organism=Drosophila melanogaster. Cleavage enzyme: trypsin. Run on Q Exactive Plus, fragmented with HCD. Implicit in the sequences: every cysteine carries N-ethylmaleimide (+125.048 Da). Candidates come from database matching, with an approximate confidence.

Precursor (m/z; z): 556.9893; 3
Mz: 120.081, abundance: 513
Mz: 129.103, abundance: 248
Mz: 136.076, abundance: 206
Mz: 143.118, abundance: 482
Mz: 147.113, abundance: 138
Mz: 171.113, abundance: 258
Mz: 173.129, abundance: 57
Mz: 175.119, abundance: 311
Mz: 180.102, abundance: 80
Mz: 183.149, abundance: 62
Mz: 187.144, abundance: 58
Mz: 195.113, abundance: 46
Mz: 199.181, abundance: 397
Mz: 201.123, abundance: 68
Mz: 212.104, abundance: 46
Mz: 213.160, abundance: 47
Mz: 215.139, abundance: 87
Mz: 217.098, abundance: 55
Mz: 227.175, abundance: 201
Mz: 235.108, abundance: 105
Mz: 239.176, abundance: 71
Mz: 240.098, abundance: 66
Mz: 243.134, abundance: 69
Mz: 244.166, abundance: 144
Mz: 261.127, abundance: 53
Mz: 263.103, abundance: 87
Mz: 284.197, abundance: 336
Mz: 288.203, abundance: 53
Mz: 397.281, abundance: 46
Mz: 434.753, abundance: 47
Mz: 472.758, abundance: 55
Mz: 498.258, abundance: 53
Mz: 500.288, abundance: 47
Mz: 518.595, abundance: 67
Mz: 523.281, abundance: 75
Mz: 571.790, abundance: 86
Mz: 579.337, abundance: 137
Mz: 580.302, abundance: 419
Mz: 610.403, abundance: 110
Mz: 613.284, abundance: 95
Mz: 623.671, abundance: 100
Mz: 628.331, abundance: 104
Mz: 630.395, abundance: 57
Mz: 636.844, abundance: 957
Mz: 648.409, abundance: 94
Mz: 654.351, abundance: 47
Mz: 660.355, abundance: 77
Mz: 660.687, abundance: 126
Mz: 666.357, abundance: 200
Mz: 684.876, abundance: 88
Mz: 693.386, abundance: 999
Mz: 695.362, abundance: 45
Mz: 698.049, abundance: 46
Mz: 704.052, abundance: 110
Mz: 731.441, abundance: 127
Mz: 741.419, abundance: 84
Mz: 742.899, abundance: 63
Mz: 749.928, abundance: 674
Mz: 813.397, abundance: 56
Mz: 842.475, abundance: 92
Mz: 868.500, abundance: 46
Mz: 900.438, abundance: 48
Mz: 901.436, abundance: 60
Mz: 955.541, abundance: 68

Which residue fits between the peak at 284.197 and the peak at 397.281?
Spacing 113.084 -> leucine or isoleucine (L/I), residue mass 113.084.

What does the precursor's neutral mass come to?
Applying (m/z − 1.00728) × 3 yields 1667.946 Da.

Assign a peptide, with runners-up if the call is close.
GLLLLNTHLDTFRR 0.99

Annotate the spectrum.
120.081,Imm-F
143.118,a2
171.113,b2
175.119,y1
199.181,internal LL-CO
227.175,internal LL
284.197,b3
397.281,b4
472.758,y7++
500.288,y12+++
523.281,y8++
571.790,y9-NH3++
579.337,y4
580.302,y9++
628.331,y10-NH3++
636.844,y10++
684.876,y11-NH3++
693.386,y11++
741.419,y12-NH3++
749.928,y12++
Apparently also in the isolation window: LPNSIEISSIDWHR, 3+, precursor 556.29. Ions: y3 498.258, y4 613.284, y6 813.397, y7 900.438